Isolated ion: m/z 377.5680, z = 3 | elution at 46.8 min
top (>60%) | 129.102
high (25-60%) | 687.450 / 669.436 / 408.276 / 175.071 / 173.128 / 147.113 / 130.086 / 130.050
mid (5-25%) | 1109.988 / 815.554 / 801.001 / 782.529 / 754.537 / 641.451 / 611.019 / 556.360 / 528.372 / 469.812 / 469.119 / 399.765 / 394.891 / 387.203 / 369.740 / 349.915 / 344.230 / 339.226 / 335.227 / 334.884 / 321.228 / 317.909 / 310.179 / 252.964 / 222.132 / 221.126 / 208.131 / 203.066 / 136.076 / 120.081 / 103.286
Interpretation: DSLKIRGTLK (fairly high)
Elemental formula: C49H91N15O15; Theoretical neutral mass: 1129.6819 Da; Matched intensity: 55%; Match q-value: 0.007; Protein's organism: Homo sapiens; Measured neutral mass: 1129.682 Da
Annotation: y1-H2O = 129.102 | y1-NH3 = 130.086 | y1 = 147.113 | a2 = 175.071 | b2 = 203.066 | y6-H2O++ = 335.227 | y9+++ = 339.226 | y6++ = 344.230 | y7-NH3++ = 399.765 | y7++ = 408.276 | y5-H2O = 556.360 | y6-H2O = 669.436 | y6 = 687.450 | y7 = 815.554

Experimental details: The sample material stems from Homo sapiens. Sample details: material: peripheral blood mononuclear cells; clinical group: acute myeloid leukemia; extract: HLA-bound peptides (immunoprecipitation). Note that the peptides were measured with no protease digestion. Fragmentation method: HCD.